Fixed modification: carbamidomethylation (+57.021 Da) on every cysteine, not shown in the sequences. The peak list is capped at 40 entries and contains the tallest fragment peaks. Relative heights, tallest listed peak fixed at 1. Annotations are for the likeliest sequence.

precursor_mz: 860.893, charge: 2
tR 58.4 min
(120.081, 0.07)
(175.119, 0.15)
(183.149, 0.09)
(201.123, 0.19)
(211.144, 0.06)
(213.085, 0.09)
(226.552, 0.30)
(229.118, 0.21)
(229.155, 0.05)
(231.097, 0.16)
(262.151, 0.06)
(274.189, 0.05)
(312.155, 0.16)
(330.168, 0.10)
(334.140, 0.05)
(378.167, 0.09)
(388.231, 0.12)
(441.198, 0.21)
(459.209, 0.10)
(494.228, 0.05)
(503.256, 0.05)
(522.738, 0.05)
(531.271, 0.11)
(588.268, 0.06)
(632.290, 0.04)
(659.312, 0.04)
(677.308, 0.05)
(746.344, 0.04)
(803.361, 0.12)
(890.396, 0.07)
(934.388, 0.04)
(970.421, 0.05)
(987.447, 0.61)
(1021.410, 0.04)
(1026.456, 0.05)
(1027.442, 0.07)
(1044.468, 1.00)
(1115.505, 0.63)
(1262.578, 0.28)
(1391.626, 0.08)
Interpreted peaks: 120.08 imm(F), 175.12 y1, 201.12 a2, 213.09 int. TE-H2O, 229.12 b2, 231.10 int. TE, 274.19 y2, 312.16 b3-H2O, 330.17 b3, 378.17 int. TEF, 388.23 y3, 441.20 b4-H2O, 459.21 b4, 494.23 y9 2+, 503.26 y4, 522.74 y10 2+, 588.27 b5-H2O, 677.31 b6, 746.34 y6, 803.36 y7, 890.40 y8, 970.42 y9-NH3, 987.45 y9, 1026.46 y10-H2O, 1027.44 y10-NH3, 1044.47 y10, 1115.51 y11, 1262.58 y12, 1391.63 y13
Match: DLTEFAGPSGNEDNVR
Reliability: 99%
Mods: none
Chemical formula: C71H109N21O29
Theoretical neutral mass: 1719.7700 Da
Share of listed intensity explained: 85%
Bonds covered: 13 of 15
Species: Fervidobacterium changbaicum
Observed mass: 1719.771 Da

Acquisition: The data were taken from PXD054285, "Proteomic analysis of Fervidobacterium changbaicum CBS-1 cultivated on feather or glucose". Source species: Fervidobacterium changbaicum. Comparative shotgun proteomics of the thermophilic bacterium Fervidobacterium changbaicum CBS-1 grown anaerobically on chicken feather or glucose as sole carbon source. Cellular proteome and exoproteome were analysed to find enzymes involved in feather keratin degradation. Experimental condition: strain: CBS-1; genome: CP026721. For digestion, trypsin was used. Acquired on Orbitrap Exploris 480.